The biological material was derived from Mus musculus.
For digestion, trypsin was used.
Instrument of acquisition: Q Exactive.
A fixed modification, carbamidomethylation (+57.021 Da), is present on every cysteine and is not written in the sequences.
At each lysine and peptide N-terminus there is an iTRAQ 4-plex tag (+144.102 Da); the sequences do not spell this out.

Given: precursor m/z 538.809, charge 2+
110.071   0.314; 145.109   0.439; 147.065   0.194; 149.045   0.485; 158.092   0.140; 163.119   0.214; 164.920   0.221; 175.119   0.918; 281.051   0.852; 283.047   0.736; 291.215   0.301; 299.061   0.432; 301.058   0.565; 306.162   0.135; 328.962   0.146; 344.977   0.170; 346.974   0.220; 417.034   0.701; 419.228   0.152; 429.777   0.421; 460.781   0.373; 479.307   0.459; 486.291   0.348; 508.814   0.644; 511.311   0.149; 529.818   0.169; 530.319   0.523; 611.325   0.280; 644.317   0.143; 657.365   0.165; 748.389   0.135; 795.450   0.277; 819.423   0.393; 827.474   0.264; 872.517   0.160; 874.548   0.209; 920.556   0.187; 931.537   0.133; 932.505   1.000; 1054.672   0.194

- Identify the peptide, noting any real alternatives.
  LAHAVHER (confidence 98%)

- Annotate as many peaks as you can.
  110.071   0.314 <immonium H>; 145.109   0.439 <whole tag>; 147.065   0.194 <unassigned>; 149.045   0.485 <unassigned>; 158.092   0.140 <y_1-NH3>; 163.119   0.214 <unassigned>; 164.920   0.221 <unassigned>; 175.119   0.918 <y_1>; 281.051   0.852 <unassigned>; 283.047   0.736 <unassigned>; 291.215   0.301 <unassigned>; 299.061   0.432 <unassigned>; 301.058   0.565 <unassigned>; 306.162   0.135 <y_5++>; 328.962   0.146 <unassigned>; 344.977   0.170 <unassigned>; 346.974   0.220 <unassigned>; 417.034   0.701 <unassigned>; 419.228   0.152 <unassigned>; 429.777   0.421 <unassigned>; 460.781   0.373 <unassigned>; 479.307   0.459 <unassigned>; 486.291   0.348 <unassigned>; 508.814   0.644 <unassigned>; 511.311   0.149 <unassigned>; 529.818   0.169 <unassigned>; 530.319   0.523 <unassigned>; 611.325   0.280 <y_5>; 644.317   0.143 <unassigned>; 657.365   0.165 <unassigned>; 748.389   0.135 <y_6>; 795.450   0.277 <unassigned>; 819.423   0.393 <y_7>; 827.474   0.264 <unassigned>; 872.517   0.160 <unassigned>; 874.548   0.209 <unassigned>; 920.556   0.187 <unassigned>; 931.537   0.133 <unassigned>; 932.505   1.000 <unassigned>; 1054.672   0.194 <unassigned>

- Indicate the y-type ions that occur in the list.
  y1, y5, y6 and y7.

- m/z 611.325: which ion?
  The identity of the m/z 611.325 peak is y_5: the last 5 residues (AVHER), charge 1+.